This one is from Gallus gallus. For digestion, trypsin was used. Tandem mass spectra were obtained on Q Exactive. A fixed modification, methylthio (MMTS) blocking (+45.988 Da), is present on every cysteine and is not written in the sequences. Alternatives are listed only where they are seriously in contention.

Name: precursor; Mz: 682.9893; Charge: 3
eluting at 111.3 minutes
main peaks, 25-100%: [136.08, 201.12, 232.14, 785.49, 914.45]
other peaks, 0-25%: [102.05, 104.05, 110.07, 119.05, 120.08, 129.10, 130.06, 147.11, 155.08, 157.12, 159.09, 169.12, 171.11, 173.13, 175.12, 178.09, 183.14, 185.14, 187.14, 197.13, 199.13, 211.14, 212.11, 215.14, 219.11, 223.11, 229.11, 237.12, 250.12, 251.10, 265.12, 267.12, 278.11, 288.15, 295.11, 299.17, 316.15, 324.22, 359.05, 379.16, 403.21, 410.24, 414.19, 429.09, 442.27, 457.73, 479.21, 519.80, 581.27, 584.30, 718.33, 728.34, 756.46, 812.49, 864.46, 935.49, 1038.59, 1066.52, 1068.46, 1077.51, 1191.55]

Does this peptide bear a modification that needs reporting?
The answer is no.

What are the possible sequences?
1) YSLDITYNYPVHSFDGR: 99%

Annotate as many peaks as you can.
imm H at 110.07 | imm F at 120.08 | imm Y at 136.08 | y_1 at 175.12 | int IT-CO at 187.14 | int PV at 197.13 | int IT at 215.14 | a_2 at 223.11 | y_2 at 232.14 | int TY-CO at 237.12 | int YN-CO at 250.12 | b_2 at 251.10 | int TY at 265.12 | int YN at 278.11 | int SLD at 316.15 | int TYN at 379.16 | y_8²⁺ at 457.73 | b_4 at 479.21 | y_5 at 581.27 | y_6 at 718.33 | y_12²⁺ at 728.34 | y_8 at 914.45 | y_9 at 1077.51 | y_10 at 1191.55

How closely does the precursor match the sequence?
Calculated m/z: 682.9900; error: -1.1 ppm.

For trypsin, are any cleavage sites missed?
None were missed.